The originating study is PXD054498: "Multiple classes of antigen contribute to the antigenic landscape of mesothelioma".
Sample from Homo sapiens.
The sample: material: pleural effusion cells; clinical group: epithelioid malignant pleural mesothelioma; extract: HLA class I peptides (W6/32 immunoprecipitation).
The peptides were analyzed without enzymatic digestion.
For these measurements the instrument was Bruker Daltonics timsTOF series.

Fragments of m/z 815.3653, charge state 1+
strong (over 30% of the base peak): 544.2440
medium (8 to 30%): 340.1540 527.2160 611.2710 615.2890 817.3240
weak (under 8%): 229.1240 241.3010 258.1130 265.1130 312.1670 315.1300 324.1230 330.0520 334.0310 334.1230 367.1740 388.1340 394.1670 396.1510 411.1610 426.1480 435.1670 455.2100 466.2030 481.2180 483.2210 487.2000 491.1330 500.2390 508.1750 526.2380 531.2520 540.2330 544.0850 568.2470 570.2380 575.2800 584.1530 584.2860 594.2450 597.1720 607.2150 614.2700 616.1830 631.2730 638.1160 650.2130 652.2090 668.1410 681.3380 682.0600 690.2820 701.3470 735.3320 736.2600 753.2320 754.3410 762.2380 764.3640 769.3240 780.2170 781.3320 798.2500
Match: AEAPGGQW
Estimated probability: 0.99
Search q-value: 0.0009 | Source protein: Cardiolipin synthase (CMP-forming) (CRLS1, Q9UJA2) | Position in protein: 87-94 | Organism: Homo sapiens | Stretches of unproven order: A1-E2, P4-G6
Fragment ions: y5 at 544.2440, y6 +A at 615.2890, b6 at 483.2210, b7 +Q at 611.2710, y5-17 at 527.2160, b7-17 at 594.2450